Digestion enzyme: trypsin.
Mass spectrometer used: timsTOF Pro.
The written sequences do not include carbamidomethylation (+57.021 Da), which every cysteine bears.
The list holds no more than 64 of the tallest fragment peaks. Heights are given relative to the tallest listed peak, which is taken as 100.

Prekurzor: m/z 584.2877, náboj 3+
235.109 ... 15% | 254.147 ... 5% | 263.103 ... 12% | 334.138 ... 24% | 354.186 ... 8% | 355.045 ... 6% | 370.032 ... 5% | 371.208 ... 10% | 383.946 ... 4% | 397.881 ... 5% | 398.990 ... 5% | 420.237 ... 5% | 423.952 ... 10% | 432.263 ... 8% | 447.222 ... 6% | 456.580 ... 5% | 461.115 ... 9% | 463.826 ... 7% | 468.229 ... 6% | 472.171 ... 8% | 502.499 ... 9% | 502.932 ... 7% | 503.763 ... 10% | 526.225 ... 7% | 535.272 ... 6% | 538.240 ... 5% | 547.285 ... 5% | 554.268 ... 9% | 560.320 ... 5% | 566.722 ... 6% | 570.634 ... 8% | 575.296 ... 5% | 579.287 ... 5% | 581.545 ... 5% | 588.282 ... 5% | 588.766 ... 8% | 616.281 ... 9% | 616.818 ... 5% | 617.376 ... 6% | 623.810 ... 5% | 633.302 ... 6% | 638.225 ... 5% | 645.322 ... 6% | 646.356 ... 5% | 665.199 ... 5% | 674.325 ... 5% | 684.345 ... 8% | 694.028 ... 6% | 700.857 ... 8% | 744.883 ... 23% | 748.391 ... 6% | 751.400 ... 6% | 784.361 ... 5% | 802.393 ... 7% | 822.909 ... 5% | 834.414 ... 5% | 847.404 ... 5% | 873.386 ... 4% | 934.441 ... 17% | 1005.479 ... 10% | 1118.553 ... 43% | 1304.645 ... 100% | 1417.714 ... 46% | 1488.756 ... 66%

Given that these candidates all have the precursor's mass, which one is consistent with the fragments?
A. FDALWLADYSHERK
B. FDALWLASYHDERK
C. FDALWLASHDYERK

Candidate B: FDALWLASYHDERK. The matched b and y ions number 13 for A, 16 for B and 14 for C.

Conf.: 99%
Ion assignments:
432.263 → y3+
547.285 → y4+
684.345 → y5+
847.404 → y6+
934.441 → y7+
1005.479 → y8+
1118.553 → y9+
1304.645 → y10+
1417.714 → y11+
1488.756 → y12+
744.883 → y12++
802.393 → y13++
263.103 → b2+
334.138 → b3+
447.222 → b4+
633.302 → b5+
700.857 → y11-NH3++
235.109 → a2+
371.208 → internal ALW
538.240 → internal HDER